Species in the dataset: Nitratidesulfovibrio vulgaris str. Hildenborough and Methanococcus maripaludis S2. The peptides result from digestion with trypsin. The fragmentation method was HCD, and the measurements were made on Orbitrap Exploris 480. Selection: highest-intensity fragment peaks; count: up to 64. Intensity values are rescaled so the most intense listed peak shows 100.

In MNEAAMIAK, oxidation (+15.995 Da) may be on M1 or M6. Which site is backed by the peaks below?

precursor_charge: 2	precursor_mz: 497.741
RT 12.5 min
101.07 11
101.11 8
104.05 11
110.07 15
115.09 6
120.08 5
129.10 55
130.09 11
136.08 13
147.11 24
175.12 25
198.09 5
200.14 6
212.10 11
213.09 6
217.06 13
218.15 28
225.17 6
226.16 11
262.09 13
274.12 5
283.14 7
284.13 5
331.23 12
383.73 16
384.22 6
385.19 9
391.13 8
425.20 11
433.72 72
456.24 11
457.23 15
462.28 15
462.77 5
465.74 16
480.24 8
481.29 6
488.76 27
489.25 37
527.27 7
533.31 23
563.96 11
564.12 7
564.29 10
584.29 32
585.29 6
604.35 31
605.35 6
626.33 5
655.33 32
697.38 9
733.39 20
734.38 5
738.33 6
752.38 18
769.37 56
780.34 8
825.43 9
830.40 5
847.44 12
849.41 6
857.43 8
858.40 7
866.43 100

Placement on M1 fits y5 at 533.31, y6 at 604.35 and y7 at 733.39; placement on M6 does not. The peptide is M[Oxidation]NEAAMIAK; the site is M1.

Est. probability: 0.99
Annotated peaks:
Imm-K: 101.11
Imm-M: 104.05
y1-H2O: 129.10
y1-NH3: 130.09
y1: 147.11
b2-CH4SO: 198.09
y2-H2O: 200.14
y2: 218.15
b2: 262.09
internal AAM: 274.12
y3: 331.23
b3: 391.13
y4: 462.28
precursor-CH4SO++: 465.74
y5: 533.31
y6: 604.35
y7: 733.39
y8: 847.44